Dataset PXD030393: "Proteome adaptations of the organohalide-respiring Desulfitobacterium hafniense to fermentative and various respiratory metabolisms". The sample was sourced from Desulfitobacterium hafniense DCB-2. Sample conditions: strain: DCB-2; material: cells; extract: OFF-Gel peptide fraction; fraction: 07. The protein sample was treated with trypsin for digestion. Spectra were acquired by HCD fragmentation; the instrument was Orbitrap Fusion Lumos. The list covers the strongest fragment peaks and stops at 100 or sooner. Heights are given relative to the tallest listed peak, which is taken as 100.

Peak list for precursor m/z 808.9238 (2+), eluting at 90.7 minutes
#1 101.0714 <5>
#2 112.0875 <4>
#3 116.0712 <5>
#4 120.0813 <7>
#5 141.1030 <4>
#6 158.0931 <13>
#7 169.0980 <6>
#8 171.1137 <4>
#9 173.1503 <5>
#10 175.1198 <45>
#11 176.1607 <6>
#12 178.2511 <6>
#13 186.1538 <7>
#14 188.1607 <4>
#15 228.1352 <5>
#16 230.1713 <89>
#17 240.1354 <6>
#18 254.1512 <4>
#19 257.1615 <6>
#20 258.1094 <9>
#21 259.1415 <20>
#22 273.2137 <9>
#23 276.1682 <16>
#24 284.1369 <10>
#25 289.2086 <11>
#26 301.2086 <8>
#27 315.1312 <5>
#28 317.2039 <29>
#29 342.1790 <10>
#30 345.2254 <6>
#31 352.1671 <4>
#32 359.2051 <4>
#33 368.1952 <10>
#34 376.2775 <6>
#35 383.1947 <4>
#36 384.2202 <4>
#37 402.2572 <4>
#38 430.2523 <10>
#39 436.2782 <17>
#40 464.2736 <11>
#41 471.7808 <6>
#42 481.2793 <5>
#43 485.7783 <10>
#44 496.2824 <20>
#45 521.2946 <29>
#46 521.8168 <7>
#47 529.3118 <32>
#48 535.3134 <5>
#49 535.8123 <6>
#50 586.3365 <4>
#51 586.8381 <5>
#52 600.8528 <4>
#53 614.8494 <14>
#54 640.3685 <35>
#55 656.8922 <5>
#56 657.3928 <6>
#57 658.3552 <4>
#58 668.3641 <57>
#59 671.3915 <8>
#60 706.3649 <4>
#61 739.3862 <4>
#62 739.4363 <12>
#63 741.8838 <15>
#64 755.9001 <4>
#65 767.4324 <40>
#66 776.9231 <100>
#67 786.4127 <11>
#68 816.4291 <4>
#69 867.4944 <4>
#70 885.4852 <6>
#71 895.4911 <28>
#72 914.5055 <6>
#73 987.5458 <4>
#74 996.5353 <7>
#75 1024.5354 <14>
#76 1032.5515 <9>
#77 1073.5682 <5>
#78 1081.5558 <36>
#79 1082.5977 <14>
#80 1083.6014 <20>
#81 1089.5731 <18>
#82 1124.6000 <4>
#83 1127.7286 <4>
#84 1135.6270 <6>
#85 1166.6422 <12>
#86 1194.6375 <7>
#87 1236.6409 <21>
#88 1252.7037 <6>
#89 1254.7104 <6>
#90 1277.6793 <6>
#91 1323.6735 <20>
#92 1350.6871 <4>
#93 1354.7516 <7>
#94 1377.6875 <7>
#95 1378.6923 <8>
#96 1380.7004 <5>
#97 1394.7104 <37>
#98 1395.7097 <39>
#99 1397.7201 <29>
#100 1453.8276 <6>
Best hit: [+229.1629]-SFGFVQEGLM[+15.9949]TR (secure, 99%)
Mods: a TMT 6/10/11-plex tag on the N-terminus and oxidation on M10; Formula: C69[13C]4H114N17[15N]O21S; Intensity explained: 61%; Backbone bonds with an ion: 11 of 11; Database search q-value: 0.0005; Protein: GCN5-related N-acetyltransferase (Dhaf_2686, B8FWA0); Position in protein: 148-159; Taxon: Desulfitobacterium hafniense; Neutral mass: 1615.833 Da; Residues the ladder does not order: none
Fragment ions:
101.07 → immonium Q
112.09 → immonium R-NH3
120.08 → immonium F
158.09 → y1-NH3
175.12 → y1
230.17 → intact tag
259.14 → y2-NH3
276.17 → y2
289.21 → a1
315.13 → internal QEG
317.20 → b1
352.17 → internal FGF
359.21 → y3-CH4SO
436.28 → a2
464.27 → b2
521.29 → b3
529.31 → y5-CH4SO
640.37 → a4
658.36 → y6-CH4SO
668.36 → b4
739.44 → a5
767.43 → b5
776.92 → precursor-CH4SO(2+)
786.41 → y7-CH4SO
867.49 → a6
885.49 → y8-CH4SO
895.49 → b6
996.54 → a7
1024.54 → b7
1032.55 → y9-CH4SO
1081.56 → b8
1089.57 → y10-CH4SO
1166.64 → a9
1194.64 → b9
1236.64 → y11-CH4SO
1277.68 → b10-CH4SO
1323.67 → b10-H2O